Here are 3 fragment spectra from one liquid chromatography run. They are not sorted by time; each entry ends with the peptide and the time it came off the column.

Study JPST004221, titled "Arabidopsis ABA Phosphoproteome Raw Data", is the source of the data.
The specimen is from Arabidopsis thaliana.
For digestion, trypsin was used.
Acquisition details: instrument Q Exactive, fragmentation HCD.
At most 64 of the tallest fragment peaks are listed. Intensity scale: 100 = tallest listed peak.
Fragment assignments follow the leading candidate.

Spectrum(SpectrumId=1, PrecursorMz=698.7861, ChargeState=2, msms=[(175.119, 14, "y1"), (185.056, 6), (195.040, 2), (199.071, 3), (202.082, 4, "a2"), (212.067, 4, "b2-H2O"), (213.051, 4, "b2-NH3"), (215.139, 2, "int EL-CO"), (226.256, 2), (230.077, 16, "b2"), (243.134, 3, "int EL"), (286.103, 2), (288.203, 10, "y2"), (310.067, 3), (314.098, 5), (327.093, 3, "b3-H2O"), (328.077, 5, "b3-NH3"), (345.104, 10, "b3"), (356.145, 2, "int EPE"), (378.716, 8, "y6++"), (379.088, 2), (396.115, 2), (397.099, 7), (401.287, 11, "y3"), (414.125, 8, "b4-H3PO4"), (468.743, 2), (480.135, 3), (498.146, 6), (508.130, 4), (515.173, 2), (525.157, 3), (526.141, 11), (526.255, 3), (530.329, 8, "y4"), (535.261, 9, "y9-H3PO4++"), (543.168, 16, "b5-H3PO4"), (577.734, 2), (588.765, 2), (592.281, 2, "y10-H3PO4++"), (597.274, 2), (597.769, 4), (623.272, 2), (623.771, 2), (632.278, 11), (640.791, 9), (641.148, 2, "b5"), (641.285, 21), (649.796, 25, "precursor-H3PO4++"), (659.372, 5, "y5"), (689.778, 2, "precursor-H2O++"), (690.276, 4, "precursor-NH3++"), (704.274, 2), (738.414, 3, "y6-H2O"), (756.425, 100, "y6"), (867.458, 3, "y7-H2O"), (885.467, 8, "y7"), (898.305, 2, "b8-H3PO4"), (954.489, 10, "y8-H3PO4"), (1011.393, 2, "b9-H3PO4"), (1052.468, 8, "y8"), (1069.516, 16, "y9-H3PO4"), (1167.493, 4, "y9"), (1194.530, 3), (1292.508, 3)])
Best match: DNDS[Phospho]EPEELLR
Conf.: firm, 99%
Alternative assignments: none in contention
Elution time: 66.5 minutes

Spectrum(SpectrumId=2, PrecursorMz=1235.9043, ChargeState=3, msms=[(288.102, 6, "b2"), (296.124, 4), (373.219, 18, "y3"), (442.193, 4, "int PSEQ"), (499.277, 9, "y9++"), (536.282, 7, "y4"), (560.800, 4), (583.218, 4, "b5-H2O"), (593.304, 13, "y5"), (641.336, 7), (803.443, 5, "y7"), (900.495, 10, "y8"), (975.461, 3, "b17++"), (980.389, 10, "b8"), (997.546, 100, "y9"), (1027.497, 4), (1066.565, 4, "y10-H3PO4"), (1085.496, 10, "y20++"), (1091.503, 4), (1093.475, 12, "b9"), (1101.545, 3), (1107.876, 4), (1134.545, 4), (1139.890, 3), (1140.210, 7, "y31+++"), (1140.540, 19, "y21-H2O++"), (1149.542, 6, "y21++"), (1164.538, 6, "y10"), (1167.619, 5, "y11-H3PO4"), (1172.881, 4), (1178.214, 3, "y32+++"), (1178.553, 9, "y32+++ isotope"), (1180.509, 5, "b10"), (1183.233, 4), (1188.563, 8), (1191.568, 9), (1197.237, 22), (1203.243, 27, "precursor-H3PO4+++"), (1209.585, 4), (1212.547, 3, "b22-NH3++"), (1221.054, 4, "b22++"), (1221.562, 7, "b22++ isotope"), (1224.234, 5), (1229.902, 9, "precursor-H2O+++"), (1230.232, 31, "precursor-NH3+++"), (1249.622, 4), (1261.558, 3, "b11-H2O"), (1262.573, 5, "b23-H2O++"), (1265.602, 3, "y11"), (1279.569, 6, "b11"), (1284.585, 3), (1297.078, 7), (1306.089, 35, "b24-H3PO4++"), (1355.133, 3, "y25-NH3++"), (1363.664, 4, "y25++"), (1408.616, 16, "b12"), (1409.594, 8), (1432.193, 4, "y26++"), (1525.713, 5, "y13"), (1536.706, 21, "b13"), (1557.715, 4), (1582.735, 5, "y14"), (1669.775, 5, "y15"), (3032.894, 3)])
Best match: [Acetyl]-MNPSEQNHLSVEKPSQTSSGPYTS[Phospho]PPPIGYPTR
Conf.: firm, 98%
Alternative assignments: none in contention
Elution time: 88.4 minutes

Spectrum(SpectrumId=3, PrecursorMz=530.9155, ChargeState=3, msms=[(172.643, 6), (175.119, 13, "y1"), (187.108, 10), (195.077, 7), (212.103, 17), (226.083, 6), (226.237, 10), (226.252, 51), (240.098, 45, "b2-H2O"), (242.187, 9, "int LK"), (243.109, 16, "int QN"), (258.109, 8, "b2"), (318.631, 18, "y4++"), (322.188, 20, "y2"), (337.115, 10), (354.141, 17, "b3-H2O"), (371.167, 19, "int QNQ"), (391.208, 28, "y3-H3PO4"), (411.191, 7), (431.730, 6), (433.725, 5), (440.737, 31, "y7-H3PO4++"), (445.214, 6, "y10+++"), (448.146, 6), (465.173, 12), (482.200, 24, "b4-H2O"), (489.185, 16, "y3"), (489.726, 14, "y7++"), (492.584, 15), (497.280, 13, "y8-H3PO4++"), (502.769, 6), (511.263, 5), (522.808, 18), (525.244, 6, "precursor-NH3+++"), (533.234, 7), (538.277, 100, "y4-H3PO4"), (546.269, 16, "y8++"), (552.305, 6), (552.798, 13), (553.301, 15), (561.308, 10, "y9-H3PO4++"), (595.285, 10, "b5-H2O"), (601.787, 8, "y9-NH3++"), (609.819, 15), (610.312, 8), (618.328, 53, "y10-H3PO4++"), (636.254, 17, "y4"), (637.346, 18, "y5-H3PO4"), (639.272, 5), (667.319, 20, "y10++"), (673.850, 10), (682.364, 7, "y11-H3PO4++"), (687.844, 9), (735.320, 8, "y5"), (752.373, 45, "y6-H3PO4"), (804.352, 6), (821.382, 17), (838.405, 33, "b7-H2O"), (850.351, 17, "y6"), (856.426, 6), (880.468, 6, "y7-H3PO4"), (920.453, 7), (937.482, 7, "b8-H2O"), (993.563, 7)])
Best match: EQNQLKDVFS[Phospho]FR
Conf.: firm, 99%
Alternative assignments: none in contention
Elution time: 83.7 minutes